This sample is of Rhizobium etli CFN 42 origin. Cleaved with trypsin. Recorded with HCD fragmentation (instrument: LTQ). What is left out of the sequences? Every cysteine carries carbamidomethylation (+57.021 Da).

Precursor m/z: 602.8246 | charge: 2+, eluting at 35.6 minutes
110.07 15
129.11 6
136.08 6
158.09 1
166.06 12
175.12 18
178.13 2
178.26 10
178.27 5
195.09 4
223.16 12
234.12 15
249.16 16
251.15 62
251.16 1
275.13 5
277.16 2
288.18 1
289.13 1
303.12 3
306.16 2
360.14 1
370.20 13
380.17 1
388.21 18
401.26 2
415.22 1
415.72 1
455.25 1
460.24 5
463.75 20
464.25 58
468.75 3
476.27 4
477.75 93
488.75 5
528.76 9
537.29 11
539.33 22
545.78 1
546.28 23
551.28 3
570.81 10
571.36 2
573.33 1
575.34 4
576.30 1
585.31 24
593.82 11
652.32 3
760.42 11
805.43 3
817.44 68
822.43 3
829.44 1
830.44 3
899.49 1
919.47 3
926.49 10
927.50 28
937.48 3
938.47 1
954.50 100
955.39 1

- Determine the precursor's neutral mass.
  Result 1203.635 Da; calc: (m/z − 1.00728) × 2.

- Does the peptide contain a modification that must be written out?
  No, there is none to report.

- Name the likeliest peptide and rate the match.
  LHHGGQVGLMR
Confidence: near certain, 99%
Alternative assignments: nothing close

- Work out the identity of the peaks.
  175.12 y1, 306.16 y2, 476.27 y4, 575.34 y5, 760.42 y7, 817.44 y8, 954.50 y9, 477.75 y9++, 546.28 y10++, 251.15 b2, 388.21 b3, 899.49 b9, 158.09 y1-NH3, 289.13 y2-NH3, 937.48 y9-NH3, 370.20 b3-H2O, 223.16 a2, 593.82 precursor-H2O++, 195.09 internal HG, 275.13 internal HH, 380.17 internal HGGQ, 110.07 imm H
Probable co-eluting peptide: DNGPGIDPQHR, charge 2, m/z 603.29; its peaks: 537.29 y4, 652.32 y5, 822.43 y7, 919.47 y8